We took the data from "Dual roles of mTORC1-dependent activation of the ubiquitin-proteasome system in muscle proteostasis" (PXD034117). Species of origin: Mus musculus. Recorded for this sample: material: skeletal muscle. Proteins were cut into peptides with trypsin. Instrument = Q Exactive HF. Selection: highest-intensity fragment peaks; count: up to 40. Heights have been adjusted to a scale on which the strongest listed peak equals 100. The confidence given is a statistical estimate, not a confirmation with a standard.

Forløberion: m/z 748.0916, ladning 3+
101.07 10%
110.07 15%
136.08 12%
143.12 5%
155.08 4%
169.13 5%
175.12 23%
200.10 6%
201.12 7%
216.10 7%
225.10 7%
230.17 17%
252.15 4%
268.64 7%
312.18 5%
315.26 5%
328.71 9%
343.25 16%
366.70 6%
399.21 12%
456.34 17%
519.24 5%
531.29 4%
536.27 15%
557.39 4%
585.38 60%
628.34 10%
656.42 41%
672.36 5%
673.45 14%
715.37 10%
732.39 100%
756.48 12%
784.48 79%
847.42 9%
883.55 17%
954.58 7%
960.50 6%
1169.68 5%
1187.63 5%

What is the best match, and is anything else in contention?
{"(tmt)-LLEAQVATGGIIDPVHSHR": "confident"}

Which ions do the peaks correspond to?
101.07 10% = imm. Q
110.07 15% = imm. H
136.08 12% = unassigned
143.12 5% = unassigned
155.08 4% = unassigned
169.13 5% = unassigned
175.12 23% = y1
200.10 6% = internal-AQ
201.12 7% = unassigned
216.10 7% = internal-TGG
225.10 7% = internal-HS
230.17 17% = whole tag
252.15 4% = unassigned
268.64 7% = y4++
312.18 5% = y2
315.26 5% = a1
328.71 9% = unassigned
343.25 16% = b1
366.70 6% = y6++
399.21 12% = y3
456.34 17% = b2
519.24 5% = y4-NH3
531.29 4% = unassigned
536.27 15% = y4
557.39 4% = a3
585.38 60% = b3
628.34 10% = unassigned
656.42 41% = b4
672.36 5% = unassigned
673.45 14% = unassigned
715.37 10% = y6-NH3
732.39 100% = y6
756.48 12% = a5
784.48 79% = b5
847.42 9% = y7
883.55 17% = b6
954.58 7% = b7
960.50 6% = y8
1169.68 5% = b10
1187.63 5% = y11

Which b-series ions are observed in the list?
b1, b2, b3, b4, b5, b6, b7 and b10.

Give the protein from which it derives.
Plectin (Plec, Q9QXS1), residues 3608 to 3626.